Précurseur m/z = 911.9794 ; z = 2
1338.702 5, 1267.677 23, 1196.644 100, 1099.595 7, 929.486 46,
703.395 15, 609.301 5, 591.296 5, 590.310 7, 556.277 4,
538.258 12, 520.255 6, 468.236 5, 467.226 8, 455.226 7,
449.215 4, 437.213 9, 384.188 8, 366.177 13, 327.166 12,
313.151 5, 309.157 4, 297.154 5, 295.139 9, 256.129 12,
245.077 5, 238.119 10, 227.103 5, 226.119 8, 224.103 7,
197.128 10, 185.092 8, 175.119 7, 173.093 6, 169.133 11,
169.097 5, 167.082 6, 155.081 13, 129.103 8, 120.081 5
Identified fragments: y1 +R (175.119), y6 (590.310), y7 +I (703.395), y9 +PE (929.486), y11 +GI (1099.595), y12 +P (1196.644), y13 +A (1267.677), y14 +A (1338.702), b2 +AT (173.093), b7 (556.277), b2-H2O (155.081), b3-H2O (226.119), b6-H2O (467.226), b7-H2O (538.258), b8-H2O (609.301), int PS-H2O (167.082), int AP (169.097), int PS (185.092), int PE (227.103), int PSA-H2O (238.119), int PSA (256.129), int AAPG (297.154), int AGPS (313.151), int TAGP (327.166)
Likeliest peptide: ATAGPSAAPGIPEIGMGVAR - 0.90
Precursor mass error: +1.9 ppm | Matched intensity: 74% | Bond coverage: 9 of 19 | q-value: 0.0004

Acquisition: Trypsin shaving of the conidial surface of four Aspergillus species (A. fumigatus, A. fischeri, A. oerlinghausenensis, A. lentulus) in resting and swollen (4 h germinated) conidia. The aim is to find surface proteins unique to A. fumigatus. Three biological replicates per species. Recorded for this sample: material: conidial surface peptides (trypsin shaving); medium: potato dextrose agar. Digestion: trypsin. The mass spectrometer used for acquisition was Q Exactive HF.